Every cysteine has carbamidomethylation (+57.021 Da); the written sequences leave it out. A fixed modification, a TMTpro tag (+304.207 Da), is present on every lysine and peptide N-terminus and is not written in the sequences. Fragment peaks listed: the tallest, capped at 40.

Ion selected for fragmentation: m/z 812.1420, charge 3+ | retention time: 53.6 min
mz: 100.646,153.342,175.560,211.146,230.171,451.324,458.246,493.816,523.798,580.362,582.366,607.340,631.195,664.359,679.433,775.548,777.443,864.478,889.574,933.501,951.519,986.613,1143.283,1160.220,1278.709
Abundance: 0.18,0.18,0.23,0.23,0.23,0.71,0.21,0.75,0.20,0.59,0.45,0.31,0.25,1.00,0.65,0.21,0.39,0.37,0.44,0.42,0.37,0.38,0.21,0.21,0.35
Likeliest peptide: NTSGLSSLVDLGPPLVEK [firm, 99%]
Modified residues: only the fixed ones
Bond coverage: 11 of 17
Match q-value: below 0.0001
Order not shown by the fragments: N1-S3, L8-D10, L11-G12, P14-L15
What each peak is: b4 at 664.359 | y6^2 at 493.816 | y1 at 451.324 | y3 at 679.433 | y2 at 580.362 | y5 at 889.574 | b7-H2O at 933.501 | b5 at 777.443 | y6 at 986.613 | b7 at 951.519 | b6 at 864.478 | b10 at 1278.709 | b3 at 607.340 | internal-PL at 211.146

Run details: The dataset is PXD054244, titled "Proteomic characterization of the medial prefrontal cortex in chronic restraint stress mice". The sample originates from Mus musculus. Sample details: material: medial prefrontal cortex. The digestion used trypsin. The experiment used Orbitrap Fusion Lumos as its mass spectrometer.